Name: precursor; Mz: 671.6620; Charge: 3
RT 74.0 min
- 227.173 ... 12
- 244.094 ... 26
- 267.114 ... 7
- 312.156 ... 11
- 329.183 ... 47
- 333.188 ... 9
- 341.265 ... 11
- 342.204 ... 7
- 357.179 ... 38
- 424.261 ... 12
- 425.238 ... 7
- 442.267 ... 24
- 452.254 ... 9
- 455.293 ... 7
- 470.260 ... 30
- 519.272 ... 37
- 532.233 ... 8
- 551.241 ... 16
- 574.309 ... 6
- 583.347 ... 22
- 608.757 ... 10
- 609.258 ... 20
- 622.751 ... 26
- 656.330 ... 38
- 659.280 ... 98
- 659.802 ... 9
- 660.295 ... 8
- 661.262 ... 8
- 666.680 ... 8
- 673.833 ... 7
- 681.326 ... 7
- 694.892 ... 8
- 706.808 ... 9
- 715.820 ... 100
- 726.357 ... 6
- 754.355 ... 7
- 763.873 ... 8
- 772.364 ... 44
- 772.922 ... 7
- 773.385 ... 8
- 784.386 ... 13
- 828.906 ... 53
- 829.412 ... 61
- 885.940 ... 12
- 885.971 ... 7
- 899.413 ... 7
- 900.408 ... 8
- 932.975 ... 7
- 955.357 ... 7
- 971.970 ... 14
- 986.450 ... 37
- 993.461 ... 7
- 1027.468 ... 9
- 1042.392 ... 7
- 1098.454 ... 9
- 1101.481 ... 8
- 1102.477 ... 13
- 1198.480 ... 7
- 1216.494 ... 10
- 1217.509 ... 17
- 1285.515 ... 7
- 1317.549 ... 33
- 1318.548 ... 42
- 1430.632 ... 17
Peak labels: 333.188 is y2 +WK | 519.272 is y3 +W | 656.330 is y4 +H | 784.386 is y5 +Q | 899.413 is y6 +D | 986.450 is y7 +S | 1101.481 is y8 +D | 551.241 is y8++ | 1216.494 is y9 +D | 608.757 is y9++ | 1317.549 is y10 +T | 659.280 is y10++ | 1430.632 is y11 +I | 715.820 is y11++ | 772.364 is y12++ +I | 828.906 is y13++ +L | 244.094 is b3 +AGD | 357.179 is b4 +I | 470.260 is b5 +L | 583.347 is b6 +I | 1198.480 is y9-H2O | 706.808 is y11-H2O++ | 452.254 is b5-H2O | 329.183 is a4 | 442.267 is a5 | 227.173 is int IL | 342.204 is int DIL | 829.412 is y13++ 13C | 900.408 is y6 13C | 1318.548 is y10 13C
Sequence: AGDILIITDDSDQHWWK, 99%
PTMs: none; Precursor mass error: +0.1 ppm; Share of listed intensity explained: 73%

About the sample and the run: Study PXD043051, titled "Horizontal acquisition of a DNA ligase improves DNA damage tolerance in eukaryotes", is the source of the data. The sample analysed here came from Adineta vaga. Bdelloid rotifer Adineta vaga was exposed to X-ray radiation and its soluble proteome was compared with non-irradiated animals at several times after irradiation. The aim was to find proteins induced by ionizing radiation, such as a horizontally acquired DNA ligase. Sample details: material: whole animal soluble protein extract. Peptides were produced with trypsin as the protease. Instrument of acquisition: timsTOF Pro.